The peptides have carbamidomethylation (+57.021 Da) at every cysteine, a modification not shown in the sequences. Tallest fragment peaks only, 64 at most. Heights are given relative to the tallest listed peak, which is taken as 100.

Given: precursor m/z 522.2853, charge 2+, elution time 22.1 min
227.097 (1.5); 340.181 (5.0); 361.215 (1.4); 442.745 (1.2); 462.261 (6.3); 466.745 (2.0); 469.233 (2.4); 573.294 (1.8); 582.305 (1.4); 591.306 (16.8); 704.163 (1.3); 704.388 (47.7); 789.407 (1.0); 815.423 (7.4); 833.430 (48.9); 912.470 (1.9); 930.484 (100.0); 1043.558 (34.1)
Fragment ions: b3 at 340.181, y3 at 361.215, y4 at 462.261, y5-H2O at 573.294, b5 at 582.305, y5 at 591.306, y6 at 704.388, y7-H2O at 815.423, y7 at 833.430, y8-H2O at 912.470, y8 at 930.484, precursor at 1043.558
Suggested sequence: LPELETSVR
Match probability: 0.99
Lower-ranked matches: none in contention
Calculated monoisotopic mass: 1042.5659 Da
Precursor mass error: -9.4 ppm
Explained intensity: 97%
Backbone bonds with an ion: 6 of 8
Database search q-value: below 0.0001
Protein: GTP cyclohydrolase II (PDIGIT_LOCUS6365, A0A9W4UE33)
Protein positions: 236-244
Protein's organism: Periconia digitata
Neutral mass: 1042.556 Da
Order not shown by the fragments: S7-R9

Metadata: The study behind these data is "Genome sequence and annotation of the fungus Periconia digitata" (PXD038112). The sample is from Periconia digitata. Recorded for this sample: strain: Y3 (CNCM I-4278); material: mycelium. enzyme=trypsin. Measured on timsTOF Pro.